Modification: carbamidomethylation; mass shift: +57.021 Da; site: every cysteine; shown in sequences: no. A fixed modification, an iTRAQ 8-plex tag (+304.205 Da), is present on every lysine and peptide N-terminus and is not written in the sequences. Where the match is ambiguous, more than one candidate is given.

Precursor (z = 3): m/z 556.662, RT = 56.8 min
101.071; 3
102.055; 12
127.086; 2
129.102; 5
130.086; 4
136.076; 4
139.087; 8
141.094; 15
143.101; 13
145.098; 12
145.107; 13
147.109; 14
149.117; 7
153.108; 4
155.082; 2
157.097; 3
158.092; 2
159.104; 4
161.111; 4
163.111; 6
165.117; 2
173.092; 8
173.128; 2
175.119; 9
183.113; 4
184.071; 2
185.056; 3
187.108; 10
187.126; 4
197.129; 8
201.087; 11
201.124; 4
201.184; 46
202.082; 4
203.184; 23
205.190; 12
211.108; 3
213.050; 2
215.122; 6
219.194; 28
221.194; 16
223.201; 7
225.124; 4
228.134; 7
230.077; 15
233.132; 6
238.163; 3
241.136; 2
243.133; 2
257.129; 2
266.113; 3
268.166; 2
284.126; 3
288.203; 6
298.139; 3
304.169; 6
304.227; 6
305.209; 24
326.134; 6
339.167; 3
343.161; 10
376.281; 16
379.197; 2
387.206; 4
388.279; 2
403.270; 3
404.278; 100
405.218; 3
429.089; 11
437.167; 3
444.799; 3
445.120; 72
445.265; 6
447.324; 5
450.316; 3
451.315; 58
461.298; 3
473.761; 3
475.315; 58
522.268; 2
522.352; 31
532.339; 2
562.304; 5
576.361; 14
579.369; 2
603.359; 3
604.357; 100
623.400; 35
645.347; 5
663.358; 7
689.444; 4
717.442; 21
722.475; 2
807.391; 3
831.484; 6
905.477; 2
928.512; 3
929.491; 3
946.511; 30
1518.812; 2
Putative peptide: VAELNDVTAK
Reliability: very high, 99%
Theoretical neutral mass: 1666.9715 Da; Matched intensity: 55%; Bond coverage: 9 of 9; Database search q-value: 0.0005; Neutral mass: 1666.964 Da; Residues the ladder does not order: none
Peak annotations: 102.06 -> Imm-E, 145.10 -> int. TA-CO, 155.08 -> int. TA-H2O, 173.09 -> int. TA, 173.13 -> int. VT-CO, 183.11 -> int. VT-H2O, 201.09 -> int. AE, 201.12 -> int. VT, 202.08 -> int. ND-CO, 225.12 -> int. EL-H2O, 228.13 -> int. LN, 230.08 -> int. ND, 243.13 -> int. EL, 305.21 -> intact tag, 343.16 -> int. LND, 376.28 -> a1, 404.28 -> b1, 447.32 -> a2, 451.32 -> y1, 475.32 -> b2, 522.35 -> y2, 576.36 -> a3, 604.36 -> b3, 623.40 -> y3, 689.44 -> a4, 717.44 -> b4, 722.48 -> y4, 831.48 -> b5, 929.49 -> b6-NH3, 946.51 -> b6

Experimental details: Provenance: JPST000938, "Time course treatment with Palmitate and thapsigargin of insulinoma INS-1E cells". Taxonomy: Rattus rattus. Conditions of this sample: material: INS-1E insulinoma cells; strain: INS-1E. Digestion: trypsin. Instrument: LTQ Orbitrap Velos; fragmentation: HCD.